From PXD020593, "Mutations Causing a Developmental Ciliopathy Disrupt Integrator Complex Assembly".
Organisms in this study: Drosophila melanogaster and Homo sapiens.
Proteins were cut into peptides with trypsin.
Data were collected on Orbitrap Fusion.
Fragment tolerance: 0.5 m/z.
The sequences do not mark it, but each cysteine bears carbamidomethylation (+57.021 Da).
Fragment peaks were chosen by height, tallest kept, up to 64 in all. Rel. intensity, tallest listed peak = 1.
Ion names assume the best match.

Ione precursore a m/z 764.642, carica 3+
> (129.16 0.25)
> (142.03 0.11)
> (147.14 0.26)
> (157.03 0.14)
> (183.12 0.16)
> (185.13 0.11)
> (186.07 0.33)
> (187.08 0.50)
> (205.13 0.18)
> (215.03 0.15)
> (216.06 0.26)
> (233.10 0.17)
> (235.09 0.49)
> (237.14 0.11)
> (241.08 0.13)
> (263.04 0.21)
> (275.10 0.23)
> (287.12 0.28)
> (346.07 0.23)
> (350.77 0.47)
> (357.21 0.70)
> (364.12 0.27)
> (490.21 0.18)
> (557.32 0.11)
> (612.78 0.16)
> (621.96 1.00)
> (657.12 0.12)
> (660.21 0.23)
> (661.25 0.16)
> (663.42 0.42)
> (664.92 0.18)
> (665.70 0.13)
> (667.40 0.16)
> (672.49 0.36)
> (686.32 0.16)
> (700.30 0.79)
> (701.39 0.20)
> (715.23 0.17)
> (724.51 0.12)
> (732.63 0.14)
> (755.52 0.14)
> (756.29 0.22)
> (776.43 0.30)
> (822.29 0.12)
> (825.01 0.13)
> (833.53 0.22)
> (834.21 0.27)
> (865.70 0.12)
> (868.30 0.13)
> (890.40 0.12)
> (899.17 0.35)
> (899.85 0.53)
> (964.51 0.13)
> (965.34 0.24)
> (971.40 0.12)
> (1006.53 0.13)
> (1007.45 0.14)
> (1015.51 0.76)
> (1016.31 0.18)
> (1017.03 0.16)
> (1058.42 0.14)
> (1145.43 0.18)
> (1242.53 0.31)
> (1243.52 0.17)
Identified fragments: y18++ at 1015.51 | y16++ at 899.85 | a2+ at 235.09 | y14++ at 776.43 | b3+ at 364.12 | y15++ at 834.21 | y1+ at 147.14 | y17++ at 965.34 | y3+ at 275.10 | y6+ at 660.21 | b3-H2O+ at 346.07 | b2+ at 263.04 | y12++ at 667.40 | y18-H2O++ at 1006.53
Likeliest peptide: MMTMMDSMSDNELDNRDGAK (99%)
PTMs: none
Chemical formula: C87H146N26O36S5
Theoretical neutral mass: 2290.8997 Da
Share of listed intensity explained: 27%
Backbone bonds with an ion: 9 of 19
Neutral mass: 2290.904 Da
Order not shown by the fragments: S7-M8, S9-D14, N15-D17, G18-A19